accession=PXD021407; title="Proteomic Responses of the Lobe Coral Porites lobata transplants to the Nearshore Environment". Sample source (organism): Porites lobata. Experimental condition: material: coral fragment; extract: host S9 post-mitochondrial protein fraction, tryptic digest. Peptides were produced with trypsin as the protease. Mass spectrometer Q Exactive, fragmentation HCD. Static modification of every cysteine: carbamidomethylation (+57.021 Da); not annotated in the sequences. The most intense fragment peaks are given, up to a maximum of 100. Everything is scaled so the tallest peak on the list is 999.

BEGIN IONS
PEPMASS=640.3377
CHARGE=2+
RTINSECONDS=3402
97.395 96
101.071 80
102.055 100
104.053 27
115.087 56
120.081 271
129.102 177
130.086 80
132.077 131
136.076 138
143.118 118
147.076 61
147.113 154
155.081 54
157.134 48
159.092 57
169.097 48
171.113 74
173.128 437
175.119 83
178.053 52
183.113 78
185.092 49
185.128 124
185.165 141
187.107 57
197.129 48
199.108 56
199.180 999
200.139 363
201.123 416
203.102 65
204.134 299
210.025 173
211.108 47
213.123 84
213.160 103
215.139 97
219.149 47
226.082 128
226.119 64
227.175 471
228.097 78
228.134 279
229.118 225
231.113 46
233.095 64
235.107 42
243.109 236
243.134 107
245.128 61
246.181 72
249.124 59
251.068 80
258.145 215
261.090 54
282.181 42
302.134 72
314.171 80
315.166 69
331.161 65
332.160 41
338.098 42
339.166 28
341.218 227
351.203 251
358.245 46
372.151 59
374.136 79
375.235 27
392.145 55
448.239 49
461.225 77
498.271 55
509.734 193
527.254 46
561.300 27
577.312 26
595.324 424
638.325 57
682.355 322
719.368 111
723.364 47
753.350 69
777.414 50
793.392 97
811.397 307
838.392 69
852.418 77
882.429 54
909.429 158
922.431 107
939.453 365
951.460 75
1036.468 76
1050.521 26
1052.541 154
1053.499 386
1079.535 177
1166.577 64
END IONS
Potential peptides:
1) ILNQESPFFGK - 99%
Modifications: none; Elemental formula: C60H90N14O17; Calculated monoisotopic mass: 1278.6608 Da; Precursor error: +0.0 ppm; Bond coverage: 10 of 10; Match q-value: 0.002; Source protein: JAB domain-containing protein (PLOB_00023660, A0ABN8NMR8); Protein positions: 171-181; Protein's organism: Porites lobata
Ion assignments: 199.18 [a2], 227.18 [b2], 595.32 [y5], 1053.50 [y9], 939.45 [y8], 200.14 [internal LN-CO], 682.36 [y6], 811.40 [y7], 204.13 [y2], 228.13 [internal LN], 120.08 [immonium F], 351.20 [y3], 243.11 [internal NQ], 341.22 [b3], 129.10 [y1-H2O], 147.11 [y1], 922.43 [y8-NH3], 102.06 [immonium E], 793.39 [y7-H2O], 101.07 [immonium Q], 130.09 [y1-NH3], 461.23 [y8-H2O(2+)], 1036.47 [y9-NH3], 1166.58 [y10], 245.13 [internal PF], 372.15 [internal NQE], 187.11 [y2-NH3], 498.27 [y4], 185.09 [internal SP], 527.25 [y9(2+)], 332.16 [internal SPF]